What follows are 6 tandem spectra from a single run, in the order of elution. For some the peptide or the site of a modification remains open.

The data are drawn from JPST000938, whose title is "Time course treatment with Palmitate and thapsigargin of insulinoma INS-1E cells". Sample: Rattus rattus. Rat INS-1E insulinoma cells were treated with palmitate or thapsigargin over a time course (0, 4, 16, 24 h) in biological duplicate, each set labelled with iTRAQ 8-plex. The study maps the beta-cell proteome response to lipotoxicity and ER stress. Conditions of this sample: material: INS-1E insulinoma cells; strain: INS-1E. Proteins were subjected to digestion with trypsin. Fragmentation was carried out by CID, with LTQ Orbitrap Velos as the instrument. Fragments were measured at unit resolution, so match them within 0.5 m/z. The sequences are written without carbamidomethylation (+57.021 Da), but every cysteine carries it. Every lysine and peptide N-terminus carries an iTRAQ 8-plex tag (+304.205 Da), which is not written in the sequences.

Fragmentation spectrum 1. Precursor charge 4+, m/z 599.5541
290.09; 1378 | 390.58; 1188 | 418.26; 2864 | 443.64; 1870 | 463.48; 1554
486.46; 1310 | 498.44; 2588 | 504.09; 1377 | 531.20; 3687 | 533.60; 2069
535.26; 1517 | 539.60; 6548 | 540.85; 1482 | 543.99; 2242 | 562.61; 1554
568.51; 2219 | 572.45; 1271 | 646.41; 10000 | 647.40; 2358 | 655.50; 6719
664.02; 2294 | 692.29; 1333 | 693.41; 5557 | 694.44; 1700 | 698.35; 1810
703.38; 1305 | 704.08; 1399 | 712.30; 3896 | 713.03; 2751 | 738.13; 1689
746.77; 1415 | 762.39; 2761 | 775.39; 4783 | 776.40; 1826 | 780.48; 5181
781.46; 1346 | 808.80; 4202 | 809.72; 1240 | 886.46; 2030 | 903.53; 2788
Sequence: GTDDSPKNS[Dehydrated]QEDLQDR
Certainty: probable
Annotation: y5 = 646.41, b7++ = 655.50, y11+++ = 539.60, b4 = 693.41, b5 = 780.48, y6 = 775.39, y11++ = 808.80, b8++ = 712.30, y4 = 531.20, y3 = 418.26, y7 = 903.53, b5-H2O = 762.39, y5 isotope = 647.40, y9++ = 543.99, y7-NH3 = 886.46, y6 isotope = 776.40, b4 isotope = 694.44, b9-H2O++ = 738.13, b2 = 463.48, b5 isotope = 781.46

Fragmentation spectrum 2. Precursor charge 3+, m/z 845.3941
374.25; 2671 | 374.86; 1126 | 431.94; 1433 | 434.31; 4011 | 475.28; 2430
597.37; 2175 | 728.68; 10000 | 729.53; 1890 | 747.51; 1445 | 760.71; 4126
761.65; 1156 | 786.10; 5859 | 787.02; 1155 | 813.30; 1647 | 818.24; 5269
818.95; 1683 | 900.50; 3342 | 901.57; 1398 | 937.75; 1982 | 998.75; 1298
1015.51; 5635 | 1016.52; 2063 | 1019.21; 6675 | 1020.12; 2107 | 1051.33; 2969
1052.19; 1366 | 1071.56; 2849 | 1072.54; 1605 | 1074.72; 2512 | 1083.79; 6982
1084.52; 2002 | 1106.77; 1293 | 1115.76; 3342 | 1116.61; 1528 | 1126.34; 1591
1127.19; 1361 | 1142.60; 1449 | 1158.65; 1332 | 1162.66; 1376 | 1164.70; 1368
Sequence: EYTSDDM[Oxidation]NVAPEDRVW[Dioxidation]VR
Certainty: outside chance
Annotation: b6 = 1015.51, y13++ = 818.24, y12++ = 760.71, b1 = 434.31, b5 = 900.50, y17++ = 1051.33, y8-NH3 = 1071.56, y5++ = 374.25, y3-NH3 = 475.28, b2 = 597.37, b6 isotope = 1016.52, y8-NH3 isotope = 1072.54, y5 = 747.51, y6++ = 431.94, b5 isotope = 901.57, b7 = 1162.66

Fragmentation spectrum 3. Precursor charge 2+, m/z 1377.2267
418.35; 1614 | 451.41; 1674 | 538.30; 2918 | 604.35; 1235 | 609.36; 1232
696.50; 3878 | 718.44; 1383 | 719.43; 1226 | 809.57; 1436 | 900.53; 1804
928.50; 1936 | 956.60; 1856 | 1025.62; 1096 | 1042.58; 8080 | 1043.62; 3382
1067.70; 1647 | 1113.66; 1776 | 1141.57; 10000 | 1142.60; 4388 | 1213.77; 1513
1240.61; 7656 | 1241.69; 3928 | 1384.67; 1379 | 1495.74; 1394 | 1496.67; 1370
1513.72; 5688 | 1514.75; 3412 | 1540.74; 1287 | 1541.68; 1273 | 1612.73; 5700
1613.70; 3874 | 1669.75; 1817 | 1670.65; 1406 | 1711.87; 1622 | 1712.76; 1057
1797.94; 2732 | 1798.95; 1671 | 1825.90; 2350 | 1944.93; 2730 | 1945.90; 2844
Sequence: LGED[Dehydrated]NINVVEGNEQFISASK
Certainty: favoured
Annotation: b8 = 1141.57, b7 = 1042.58, b9 = 1240.61, y12 = 1612.73, y11 = 1513.72, b8 isotope = 1142.60, b9 isotope = 1241.69, y4 = 696.50, y12 isotope = 1613.70, y11 isotope = 1514.75, b7 isotope = 1043.62, y2 = 538.30, b15 isotope = 1945.90, b14 = 1797.94, b15 = 1944.93, y14 = 1825.90, b6 = 928.50, y6 = 956.60, b13 = 1669.75, a6 = 900.53, a8 = 1113.66, y1 = 451.41, b14 isotope = 1798.95, y13 = 1711.87, b1 = 418.35, y8 = 1213.77, y5 = 809.57, b13 isotope = 1670.65, y11-H2O = 1495.74, y10 = 1384.67, b12 = 1540.74, b12 isotope = 1541.68, b3 = 604.35, y3 = 609.36, b7-NH3 = 1025.62, y13 isotope = 1712.76

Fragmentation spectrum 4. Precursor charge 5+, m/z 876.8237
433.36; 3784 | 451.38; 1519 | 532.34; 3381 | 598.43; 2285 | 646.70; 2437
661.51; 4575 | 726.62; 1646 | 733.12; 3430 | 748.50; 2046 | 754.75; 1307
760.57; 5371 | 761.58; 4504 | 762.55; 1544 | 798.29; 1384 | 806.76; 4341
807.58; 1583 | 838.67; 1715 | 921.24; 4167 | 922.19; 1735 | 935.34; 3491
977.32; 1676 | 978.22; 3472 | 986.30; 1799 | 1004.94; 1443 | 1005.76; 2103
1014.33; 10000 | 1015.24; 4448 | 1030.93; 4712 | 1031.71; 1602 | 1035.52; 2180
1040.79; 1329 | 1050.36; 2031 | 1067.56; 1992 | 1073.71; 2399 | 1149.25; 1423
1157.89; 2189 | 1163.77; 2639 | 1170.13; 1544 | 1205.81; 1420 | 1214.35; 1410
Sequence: QVEVDCQQCM[Oxidation]LEILDTAGTEQFTAMRDLYM[Dioxidation]K
Certainty: favoured
Also possible: QVEVDCQQCM[Oxidation]LEILDTAGTEQFTAM[Dioxidation]RDLYMK, outside chance
Annotation (best match): y14++ = 1014.33, b4 = 760.57, y23+++ = 1030.93, b3 = 661.51, y10++ = 806.76, b12++ = 921.24, b1 = 433.36, y12++ = 935.34, y9++ = 733.12, b2 = 532.34, b7 = 1163.77, y17++ = 1157.89, b6 = 1035.52, y5 = 1005.76, b9++ = 726.62, y1 = 451.38, y18++ = 1214.35, y15-H2O++ = 1040.79

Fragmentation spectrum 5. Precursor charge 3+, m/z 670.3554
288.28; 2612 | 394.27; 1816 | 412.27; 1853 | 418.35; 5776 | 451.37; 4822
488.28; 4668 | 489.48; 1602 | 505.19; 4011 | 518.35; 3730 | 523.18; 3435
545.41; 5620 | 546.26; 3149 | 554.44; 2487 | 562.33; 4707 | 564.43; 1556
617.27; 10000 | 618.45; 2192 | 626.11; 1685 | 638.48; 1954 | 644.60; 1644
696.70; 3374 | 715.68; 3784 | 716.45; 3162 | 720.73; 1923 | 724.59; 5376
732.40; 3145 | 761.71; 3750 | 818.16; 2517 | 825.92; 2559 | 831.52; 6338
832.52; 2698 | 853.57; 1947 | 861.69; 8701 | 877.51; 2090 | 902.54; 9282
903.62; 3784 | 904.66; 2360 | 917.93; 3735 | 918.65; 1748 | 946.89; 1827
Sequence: LQP[Oxidation]FATEADVEEALR
Certainty: favoured
Annotation: y5 = 617.27, y8 = 902.54, b13++ = 861.69, y7 = 831.52, b1 = 418.35, b7-H2O++ = 545.41, y4 = 488.28, y8 isotope = 903.62, b11++ = 761.71, b14++ = 917.93, a2 = 518.35, y6 = 716.45, y13++ = 732.40, y7 isotope = 832.52, y2 = 288.28, b12++ = 825.92, b7++ = 554.44, y5 isotope = 618.45, b5 = 877.51, b9-H2O++ = 638.48, y4 isotope = 489.48

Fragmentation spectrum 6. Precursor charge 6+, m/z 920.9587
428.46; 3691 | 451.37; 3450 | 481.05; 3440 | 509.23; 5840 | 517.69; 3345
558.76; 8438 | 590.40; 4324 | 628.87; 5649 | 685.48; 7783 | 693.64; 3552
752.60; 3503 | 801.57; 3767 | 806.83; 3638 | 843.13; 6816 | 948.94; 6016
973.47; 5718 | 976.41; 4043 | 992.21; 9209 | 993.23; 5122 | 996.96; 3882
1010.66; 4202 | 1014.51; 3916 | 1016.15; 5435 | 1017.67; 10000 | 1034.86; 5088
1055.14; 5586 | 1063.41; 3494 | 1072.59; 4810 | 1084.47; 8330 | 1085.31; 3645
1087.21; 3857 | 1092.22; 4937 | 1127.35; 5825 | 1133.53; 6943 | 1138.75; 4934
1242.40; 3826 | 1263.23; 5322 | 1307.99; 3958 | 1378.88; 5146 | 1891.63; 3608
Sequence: ITPN[Deamidated]IDEEGAMKEDAGMMDVHYSEEVLLELLEQCVDGLWK
Certainty: outside chance
Also possible: ITPNIDEEGAMKEDAGMMDVHYSEEVLLELLEQCVDGLWK at M+1, outside chance; ITPNIDEEGAMKEDAGMMDVHYSEEVLLELLEQ[Deamidated]CVDGLWK, outside chance
Annotation (best match): b24+++ = 1092.22, y1 = 451.37